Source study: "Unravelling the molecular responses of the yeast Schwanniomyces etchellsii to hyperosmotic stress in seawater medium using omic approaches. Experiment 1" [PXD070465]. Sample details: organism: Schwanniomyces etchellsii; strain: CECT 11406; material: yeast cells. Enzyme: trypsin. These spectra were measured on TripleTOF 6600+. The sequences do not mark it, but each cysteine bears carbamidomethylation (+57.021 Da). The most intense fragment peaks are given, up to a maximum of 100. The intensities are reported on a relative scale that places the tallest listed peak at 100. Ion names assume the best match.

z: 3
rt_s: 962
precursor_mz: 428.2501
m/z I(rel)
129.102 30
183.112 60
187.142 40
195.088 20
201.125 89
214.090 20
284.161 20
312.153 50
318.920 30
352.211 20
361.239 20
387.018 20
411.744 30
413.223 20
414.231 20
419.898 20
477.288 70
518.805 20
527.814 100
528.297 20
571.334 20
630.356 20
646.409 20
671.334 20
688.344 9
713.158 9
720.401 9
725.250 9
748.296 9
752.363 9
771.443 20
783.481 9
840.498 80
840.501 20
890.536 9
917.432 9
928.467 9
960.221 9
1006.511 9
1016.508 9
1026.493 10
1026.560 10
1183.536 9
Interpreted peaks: [(361.239, "y3 +TLK"), (646.409, "y6 +SVV"), (783.481, "y7 +H"), (840.498, "y8 +G"), (477.288, "y9^2 +I"), (527.814, "y10^2 +T"), (352.211, "y10^3"), (129.102, "y1-18"), (411.744, "y8-18^2"), (518.805, "y10-18^2"), (312.153, "b3-18"), (201.125, "a2"), (195.088, "int GH")]
Candidate: EVTIGHSVVTLK
Conf.: secure, 99%
Elemental formula: C57H99N15O18
Error: -0.6 ppm
Matched intensity: 53%
Bond coverage: 6 of 11
Measured neutral mass: 1281.728 Da
Residues whose order the peaks leave open: E1-V2, S7-V9, T10-K12